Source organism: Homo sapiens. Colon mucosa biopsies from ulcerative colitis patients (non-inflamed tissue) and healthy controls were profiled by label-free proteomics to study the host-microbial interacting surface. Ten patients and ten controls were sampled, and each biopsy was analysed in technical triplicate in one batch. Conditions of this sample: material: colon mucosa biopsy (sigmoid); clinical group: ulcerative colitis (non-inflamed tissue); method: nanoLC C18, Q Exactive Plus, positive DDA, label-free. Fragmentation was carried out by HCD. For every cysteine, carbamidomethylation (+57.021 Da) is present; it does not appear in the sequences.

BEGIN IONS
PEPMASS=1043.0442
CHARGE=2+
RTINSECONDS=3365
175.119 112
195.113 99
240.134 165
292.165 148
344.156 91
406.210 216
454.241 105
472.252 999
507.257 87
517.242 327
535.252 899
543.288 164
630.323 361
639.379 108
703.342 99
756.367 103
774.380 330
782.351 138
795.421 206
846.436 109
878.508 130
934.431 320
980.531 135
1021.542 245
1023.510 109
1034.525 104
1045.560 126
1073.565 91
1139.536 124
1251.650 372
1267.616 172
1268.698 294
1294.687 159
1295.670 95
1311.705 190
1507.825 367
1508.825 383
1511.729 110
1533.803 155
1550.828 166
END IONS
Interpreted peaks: 240.13: int. PAA, 292.17: int. YK, 406.21: b4, 472.25: y6, 507.26: a5, 517.24: b5-H2O, 535.25: b5, 543.29: y7, 630.32: y8, 703.34: b7, 756.37: b8-H2O, 774.38: b8, 1034.53: parent-NH3++, 1294.69: y14-NH3, 1311.71: y14, 1533.80: y17-NH3, 1550.83: y17
Interpretation: GGYKEPAAPVSIQ(deam)RSAPGGGGK 0.65; or GGYKEPAAPVSIQR(cit)SAPGGGGK 0.20
The doubt is over which residue is modified.
Protein's organism: Homo sapiens